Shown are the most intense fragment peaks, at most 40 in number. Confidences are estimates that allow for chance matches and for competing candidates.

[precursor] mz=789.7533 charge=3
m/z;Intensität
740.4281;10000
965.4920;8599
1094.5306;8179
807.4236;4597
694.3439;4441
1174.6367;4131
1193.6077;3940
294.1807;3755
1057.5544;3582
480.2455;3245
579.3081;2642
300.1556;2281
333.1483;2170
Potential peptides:
1. KIEGVNVFTSVVESALDVADFK (confidence 90%)
PTMs: none
Elemental formula: C107H171N25O35
Monoisotopic mass: 2366.2369 Da
Error: +0.5 ppm
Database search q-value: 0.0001
Protein's organism: Plasmodium berghei
Peak labels:
- y2, 294.18
- y4, 480.25
- y5, 579.31
- y6, 694.34
- y7, 807.42
- y9, 965.49
- y10, 1094.53
- y11, 1193.61
- b7, 740.43
- b11, 1174.64
- b10-H2O, 1057.55
- IEG internal, 300.16

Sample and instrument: Proteolysis: trypsin. MS used: Q Exactive Plus.